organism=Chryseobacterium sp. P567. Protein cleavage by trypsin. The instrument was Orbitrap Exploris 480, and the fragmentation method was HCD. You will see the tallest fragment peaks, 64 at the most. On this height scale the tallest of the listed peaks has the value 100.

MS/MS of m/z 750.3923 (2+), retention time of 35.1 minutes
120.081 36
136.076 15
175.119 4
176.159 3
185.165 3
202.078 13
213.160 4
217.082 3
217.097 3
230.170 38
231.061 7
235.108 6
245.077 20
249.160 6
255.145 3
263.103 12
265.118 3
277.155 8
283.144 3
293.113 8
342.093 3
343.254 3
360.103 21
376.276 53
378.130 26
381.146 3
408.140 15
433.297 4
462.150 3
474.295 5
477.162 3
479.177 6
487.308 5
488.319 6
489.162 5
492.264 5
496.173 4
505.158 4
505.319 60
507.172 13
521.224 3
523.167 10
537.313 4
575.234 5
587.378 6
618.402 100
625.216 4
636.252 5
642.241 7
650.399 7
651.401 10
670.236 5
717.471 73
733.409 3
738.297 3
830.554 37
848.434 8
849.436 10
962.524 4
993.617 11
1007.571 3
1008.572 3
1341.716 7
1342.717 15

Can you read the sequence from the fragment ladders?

The precursor is at m/z 750.3923, its charge is 2+, and its neutral mass is 1498.770 Da.

The y ions, taken from the C-terminus, build up from water plus a proton (19.018):
y1 376.276: +357.258 = K(+229.16)
y2 505.319: +129.043 = E
y3 618.402: +113.083 = L/I
y4 717.471: +99.069 = V
y5 830.554: +113.083 = L/I
y6 993.617: +163.063 = Y
How far from the last y ion to MH+? 506.16 = a gap, left open

b ions in order from the N-terminus, measured from a proton (1.007):
b2 263.103: +262.096 = possibly D + F, or M + M
b3 378.130: +115.027 = D
b4 507.172: +129.042 = E
b5 670.236: +163.064 = Y

Together the steps give {262.096}DEYLVLEK(+229.16), with each open stretch written as its mass. Any L could be I.

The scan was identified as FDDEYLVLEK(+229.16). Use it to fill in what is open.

FD weighs 262.095, for the gap of 262.096.
Calculated mass 1498.776 Da; observed 1498.770 Da.

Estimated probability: 99%
Fragment annotation:
immonium F: 120.081
immonium Y: 136.076
int(LV-CO): 185.165
int(LV): 213.160
int(DE-CO): 217.082
intact tag: 230.170
int(DD): 231.061
a2: 235.108
int(DE): 245.077
int(YL-CO): 249.160
b2: 263.103
int(EY-CO): 265.118
int(YL): 277.155
int(EY): 293.113
int(DDE-H2O): 342.093
int(DDE): 360.103
y1: 376.276
b3: 378.130
int(DEY): 408.140
a4: 479.177
y2-H2O: 487.308
b4-H2O: 489.162
y2: 505.319
b4: 507.172
int(DEYL): 521.224
int(DDEY): 523.167
y3: 618.402
a5: 642.241
b5: 670.236
y4: 717.471
y5: 830.554
y6: 993.617